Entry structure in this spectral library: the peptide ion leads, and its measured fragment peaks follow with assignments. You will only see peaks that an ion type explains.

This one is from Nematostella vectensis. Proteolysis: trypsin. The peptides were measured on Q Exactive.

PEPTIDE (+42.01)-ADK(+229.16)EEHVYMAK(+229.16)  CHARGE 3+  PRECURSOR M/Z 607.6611
102.0550[112] imm E;110.0712[999] imm H;114.0548[45] b1;136.0752[30] imm Y;209.1389[67] int HV-CO;229.0811[34] b2;230.1693[169] cleaved tag;237.1337[46] int HV;
249.0972[31] int EH-H2O;267.1067[48] int EH;376.2743[132] y1;447.3113[217] y2;487.3060[23] int K(+229.16)E;578.3510[212] y3;586.3376[114] b3;602.3322[34] int DK(+229.16)E;
616.3478[32] int K(+229.16)EE;687.3845[37] a4;715.3793[167] b4;741.4135[408] y4;753.4061[37] int K(+229.16)EEH;816.4269[83] a5;840.4813[108] y5;844.4216[416] b5;
953.4857[128] a6;963.4701[40] b6-H2O;977.5402[25] y6;981.4803[489] b6;1052.5541[36] a7;1080.5483[70] b7;1243.6106[33] b8
Estimated confidence: 99%